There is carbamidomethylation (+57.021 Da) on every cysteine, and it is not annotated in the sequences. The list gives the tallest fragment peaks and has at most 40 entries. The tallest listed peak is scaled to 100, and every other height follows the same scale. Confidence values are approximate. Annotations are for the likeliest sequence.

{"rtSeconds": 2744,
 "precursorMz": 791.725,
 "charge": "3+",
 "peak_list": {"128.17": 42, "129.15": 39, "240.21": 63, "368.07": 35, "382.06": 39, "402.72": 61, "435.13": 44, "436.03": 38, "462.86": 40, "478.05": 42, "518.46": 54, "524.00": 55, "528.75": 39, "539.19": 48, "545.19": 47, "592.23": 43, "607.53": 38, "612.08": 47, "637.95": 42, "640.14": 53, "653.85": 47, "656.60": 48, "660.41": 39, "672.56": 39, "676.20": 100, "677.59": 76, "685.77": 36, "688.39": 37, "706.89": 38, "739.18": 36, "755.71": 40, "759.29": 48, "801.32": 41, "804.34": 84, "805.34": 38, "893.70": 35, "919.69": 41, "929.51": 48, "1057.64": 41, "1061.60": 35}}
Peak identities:
y4 545.19
y6 +QQ 801.32
y7 +Q 929.51
b3 +YDR 435.13
b5 +LQ 676.20
b6 +Q 804.34
b6^2 402.72
b6 13C 805.34
Candidate: YDRLQQQQQQQQQQQQNR
Confidence: 90%
Modified residues: none
Molecular formula: C95H153N37O35
Explained intensity: 25%
Backbone bonds with an ion: 6 of 17
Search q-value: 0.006
Protein: Uncharacterized protein YPL229W (YPL229W, Q99395)
Position in protein: 36-53

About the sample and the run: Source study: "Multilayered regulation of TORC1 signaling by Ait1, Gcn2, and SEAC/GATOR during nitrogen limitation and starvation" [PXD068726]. Origin (species): Saccharomyces cerevisiae. Cleavage enzyme: trypsin. Measurements were performed with Orbitrap Fusion Lumos as the instrument. Fragment masses are of low resolution, good to about 0.5 m/z.